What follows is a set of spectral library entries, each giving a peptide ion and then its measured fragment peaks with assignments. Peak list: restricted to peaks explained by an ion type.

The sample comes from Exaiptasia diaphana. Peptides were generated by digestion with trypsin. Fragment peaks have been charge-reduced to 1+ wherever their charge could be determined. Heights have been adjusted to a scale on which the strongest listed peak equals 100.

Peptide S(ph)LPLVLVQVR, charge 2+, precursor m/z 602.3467
<peaks>
* 175.12 (2) y1
* 183.11 (5) b2-H3PO4
* 183.15 (10) int LP-CO
* 211.14 (16) int LP
* 253.09 (3) a2
* 274.19 (1) y2
* 280.17 (17) b3-H3PO4
* 281.09 (1) b2
* 310.21 (9) int PLV
* 393.25 (8) b4-H3PO4
* 402.25 (6) y3
* 423.30 (3) int LPLV
* 492.32 (7) b5-H3PO4
* 501.31 (15) y4
* 605.40 (2) b6-H3PO4
* 614.40 (37) y5
* 713.47 (43) y6
* 826.55 (27) y7
* 923.60 (100) y8
</peaks>
Assignment confidence: 99%

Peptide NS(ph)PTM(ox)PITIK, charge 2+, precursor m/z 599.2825
<peaks>
* 129.10 (13) y1-H2O
* 147.11 (44) y1
* 184.07 (15) b2-H3PO4
* 282.05 (15) b2
* 361.25 (15) y3
* 458.76 (37) y8++
* 571.38 (78) y5
* 819.46 (23) y7
* 840.39 (12) b8-H3PO4
* 916.52 (44) y8
* 985.54 (100) y9-H3PO4
</peaks>
Assignment confidence: 99%

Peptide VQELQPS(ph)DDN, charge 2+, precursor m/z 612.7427
<peaks>
* 101.07 (12) imm(Q)
* 133.06 (32) y1
* 228.13 (49) b2
* 357.18 (55) b3
* 371.19 (22) int QEL
* 470.26 (31) b4
* 499.25 (20) int QELQ
* 529.19 (100) y5-H3PO4
* 627.16 (67) y5
</peaks>
Assignment confidence: 99%

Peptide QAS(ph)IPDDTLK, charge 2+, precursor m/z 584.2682
<peaks>
* 101.07 (2) a1
* 129.10 (3) y1-H2O
* 147.11 (6) y1
* 172.11 (5) a2
* 182.09 (3) b2-H2O
* 200.10 (4) b2
* 260.20 (2) y2
* 269.12 (5) b3-H3PO4
* 344.68 (2) y6++
* 350.07 (5) b3-NH3
* 361.25 (4) y3
* 382.21 (3) b4-H3PO4
* 476.27 (3) y4
* 542.25 (3) int PDDTL
* 670.34 (3) y6-H2O
* 688.35 (100) y6
* 801.44 (2) y7
* 870.46 (8) y8-H3PO4
* 941.50 (3) y9-H3PO4
* 968.44 (2) y8
</peaks>
Assignment confidence: 99%